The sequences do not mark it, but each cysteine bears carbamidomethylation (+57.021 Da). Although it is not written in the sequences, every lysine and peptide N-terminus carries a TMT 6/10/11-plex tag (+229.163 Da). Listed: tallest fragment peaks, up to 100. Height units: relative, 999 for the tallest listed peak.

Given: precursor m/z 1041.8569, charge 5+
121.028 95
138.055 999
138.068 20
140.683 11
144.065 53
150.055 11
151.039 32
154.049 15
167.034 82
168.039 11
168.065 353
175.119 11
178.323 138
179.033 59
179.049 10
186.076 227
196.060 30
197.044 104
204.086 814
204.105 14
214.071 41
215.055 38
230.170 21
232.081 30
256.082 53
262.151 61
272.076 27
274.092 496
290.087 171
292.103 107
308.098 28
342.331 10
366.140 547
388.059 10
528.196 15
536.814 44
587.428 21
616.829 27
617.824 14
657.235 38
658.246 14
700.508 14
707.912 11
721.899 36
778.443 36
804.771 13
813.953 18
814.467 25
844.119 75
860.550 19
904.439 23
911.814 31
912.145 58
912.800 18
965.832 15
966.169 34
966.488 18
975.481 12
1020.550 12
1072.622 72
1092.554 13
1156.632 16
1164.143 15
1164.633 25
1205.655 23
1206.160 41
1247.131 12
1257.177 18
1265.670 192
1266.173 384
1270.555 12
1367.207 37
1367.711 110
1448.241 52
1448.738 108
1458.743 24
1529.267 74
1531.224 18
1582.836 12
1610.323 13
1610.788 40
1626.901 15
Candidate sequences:
- KLCPDCPLLAPLN[Glycan:HexNAc5Hex6NeuAc2NeuGc1]DSR via the M+1 peak - fairly confident, 90%
Mods: an N-glycan of composition HexNAc5Hex6NeuAc2NeuGc1 on N13
Molecular formula: C204[13C]8H349N33[15N]2O109S2
Calculated monoisotopic mass: 5203.2493 Da
Matched intensity: 81%
Cleavages seen: 10 of 15
Neutral mass: 5204.248 Da (M+1 peak)
Residues the ladder does not order: P4-D5, P7-L8, P11-D14
Labelled peaks:
138.055 HexNAc fragment
144.065 HexNAc fragment
168.065 HexNAc-2H2O
175.119 y1
186.076 HexNAc-H2O
204.086 HexNAc
230.170 whole tag
262.151 y2
274.092 NeuAc-H2O
290.087 NeuGc-H2O
292.103 NeuAc
308.098 NeuGc
366.140 HexHexNAc
528.196 Hex2HexNAc
536.814 b5++
587.428 b1
616.829 b6++
657.235 HexHexNAcNeuAc
700.508 b2
721.899 b8++
778.443 b9++
813.953 b10++
844.119 Y1+++
860.550 b3
911.814 Y2+++
912.145 Y2+++ 13C
965.832 Y3+++
966.169 Y3+++ 13C
1072.622 b5
1164.143 Y0++
1265.670 Y1++
1266.173 Y1++ 13C
1367.207 Y2++
1367.711 Y2++ 13C
1448.241 Y3++
1448.738 Y3++ 13C
1529.267 Y4++
1626.901 b10

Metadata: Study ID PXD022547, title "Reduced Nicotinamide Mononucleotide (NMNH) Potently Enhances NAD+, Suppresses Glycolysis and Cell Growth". Sample: Homo sapiens. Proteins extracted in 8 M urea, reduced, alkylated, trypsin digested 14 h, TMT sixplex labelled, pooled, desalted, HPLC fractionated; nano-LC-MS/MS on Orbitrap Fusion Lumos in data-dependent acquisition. Experimental condition: material: cultured cells. Enzymatic digestion was performed using trypsin. Acquisition: HCD on Orbitrap Fusion Lumos.